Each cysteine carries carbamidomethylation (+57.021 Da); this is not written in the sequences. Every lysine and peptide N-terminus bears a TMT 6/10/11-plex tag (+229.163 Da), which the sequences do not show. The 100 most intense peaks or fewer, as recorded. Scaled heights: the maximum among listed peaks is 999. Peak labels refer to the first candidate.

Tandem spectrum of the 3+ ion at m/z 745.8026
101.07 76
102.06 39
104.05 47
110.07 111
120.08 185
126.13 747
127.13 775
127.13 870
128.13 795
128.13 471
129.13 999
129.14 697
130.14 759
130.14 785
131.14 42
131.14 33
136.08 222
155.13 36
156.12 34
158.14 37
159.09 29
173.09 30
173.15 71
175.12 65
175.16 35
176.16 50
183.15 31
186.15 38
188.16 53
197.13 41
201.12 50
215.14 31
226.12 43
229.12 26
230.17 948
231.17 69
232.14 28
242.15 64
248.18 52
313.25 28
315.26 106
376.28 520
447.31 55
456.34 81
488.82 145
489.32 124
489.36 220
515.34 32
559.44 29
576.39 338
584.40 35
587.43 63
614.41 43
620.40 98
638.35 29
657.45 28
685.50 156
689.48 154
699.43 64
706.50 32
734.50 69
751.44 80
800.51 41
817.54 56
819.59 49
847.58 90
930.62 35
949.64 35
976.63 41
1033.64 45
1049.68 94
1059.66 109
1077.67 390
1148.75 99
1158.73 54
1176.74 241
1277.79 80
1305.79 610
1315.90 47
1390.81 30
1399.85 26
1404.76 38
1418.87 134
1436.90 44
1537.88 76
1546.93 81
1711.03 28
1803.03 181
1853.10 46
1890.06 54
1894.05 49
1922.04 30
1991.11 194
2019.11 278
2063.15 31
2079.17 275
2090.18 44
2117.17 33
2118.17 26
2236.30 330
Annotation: 129.13: reporter ion, 230.17: tag ion, 127.13: reporter ion, 128.13: reporter ion, 130.14: reporter ion, 127.13: reporter ion, 130.14: reporter ion, 126.13: reporter ion, 129.14: reporter ion, 1305.79: b7, 376.28: y1, 128.13: reporter ion, 1077.67: b5, 576.39: y3, 1176.74: b6, 489.36: y2, 120.08: imm F, 689.48: y4, 488.82: b4^2, 1418.87: b8, 489.32: b4^2 M+1, 1059.66: y7, 1148.75: a6, 1049.68: a5, 847.58: b3, 1546.93: b9, 1277.79: a7, 101.07: imm Q, 231.17: tag ion M+1, 734.50: b2, 242.15: internal LQ, 587.43: b1, 817.54: y5, 1158.73: y8, 201.12: internal TV, 819.59: a3, 131.14: reporter ion, 976.63: b4, 800.51: y5-NH3, 102.06: imm E, 930.62: y6, 131.14: reporter ion, 706.50: a2, 559.44: a1, 229.12: internal VE
Candidate sequences:
- KFLETVELQISLK	very high
Modifications: only the fixed ones
Monoisotopic mass: 2234.3858 Da
Mass error: +0.1 ppm
Intensity explained: 76%
Bonds covered: 12 of 12
Neutral mass: 2234.386 Da
Order not shown by the fragments: none

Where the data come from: The biological source of the sample is Homo sapiens. Human iPSC-derived alveolar epithelial type 2 cells (iAEC2s) engineered with a doxycycline-inducible oncogenic KRAS G12D cassette were used to model the earliest events of lung adenocarcinoma initiation. Dox-exposed and vehicle-exposed cells were compared by TMT-labelled deep proteomics and phosphoproteomics; all eight samples were pooled in one TMT set, so every run holds both conditions. Sample conditions: strain: iPSC line with NKX2-1 GFP and SFTPC tdTomato reporters; material: iPSC-derived alveolar epithelial type 2 cells; genotype: doxycycline-inducible KRAS G12D in AAVS1; extract: whole proteome; tmt mix: doxycycline vs vehicle. The protease here was trypsin. The mass spectrometer used for acquisition was Q Exactive HF-X. These are deconvoluted peaks, so an ion of higher charge, the precursor included, can appear at its 1+ m/z.